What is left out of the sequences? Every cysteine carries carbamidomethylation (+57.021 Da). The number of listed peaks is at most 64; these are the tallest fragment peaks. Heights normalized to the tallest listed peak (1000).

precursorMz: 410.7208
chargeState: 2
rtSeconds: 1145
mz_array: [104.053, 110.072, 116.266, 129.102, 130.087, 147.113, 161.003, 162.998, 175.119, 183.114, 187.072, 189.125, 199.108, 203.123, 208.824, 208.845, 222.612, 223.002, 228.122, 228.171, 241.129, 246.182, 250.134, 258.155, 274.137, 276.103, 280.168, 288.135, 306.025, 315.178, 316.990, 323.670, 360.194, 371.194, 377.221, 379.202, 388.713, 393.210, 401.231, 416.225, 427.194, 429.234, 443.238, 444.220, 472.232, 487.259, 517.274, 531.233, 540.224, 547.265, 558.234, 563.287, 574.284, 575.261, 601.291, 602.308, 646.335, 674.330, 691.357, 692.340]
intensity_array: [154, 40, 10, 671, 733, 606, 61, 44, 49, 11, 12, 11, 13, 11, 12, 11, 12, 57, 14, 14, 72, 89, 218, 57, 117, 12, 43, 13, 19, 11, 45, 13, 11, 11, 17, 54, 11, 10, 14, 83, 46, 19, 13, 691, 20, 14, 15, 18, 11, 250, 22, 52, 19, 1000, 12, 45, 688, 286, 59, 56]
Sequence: TRGEMVK (0.99)
Modifications: none
Molecular formula: C33H61N11O11S
Theoretical neutral mass: 819.4273 Da
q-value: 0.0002
Source protein: 2-oxoglutarate dehydrogenase complex component E1 (OGDH, Q02218)
Position in protein: 641-647
Protein's organism: Homo sapiens
Measured neutral mass: 819.427 Da
Labelled peaks: 104.053 M immonium; 129.102 y1-H2O; 130.087 y1-NH3; 147.113 y1; 187.072 internal GE; 222.612 b4^2; 228.171 y2-H2O; 241.129 b2-NH3; 246.182 y2; 258.155 b2; 288.135 b5^2; 315.178 b3; 360.194 y6^2; 377.221 y3; 416.225 a4; 427.194 b4-NH3; 444.220 b4; 547.265 a5; 558.234 b5-NH3; 563.287 y5; 575.261 b5; 646.335 a6; 674.330 b6

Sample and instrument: This sample is of Homo sapiens origin. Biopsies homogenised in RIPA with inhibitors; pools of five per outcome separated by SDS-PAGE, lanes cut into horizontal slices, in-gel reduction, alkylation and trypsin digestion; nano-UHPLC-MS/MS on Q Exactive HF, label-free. Conditions of this sample: run type: fraction series; material: kidney cortex biopsy, pooled; fraction: gel slice 07. The proteins underwent trypsin digestion. Measured on Q Exactive HF.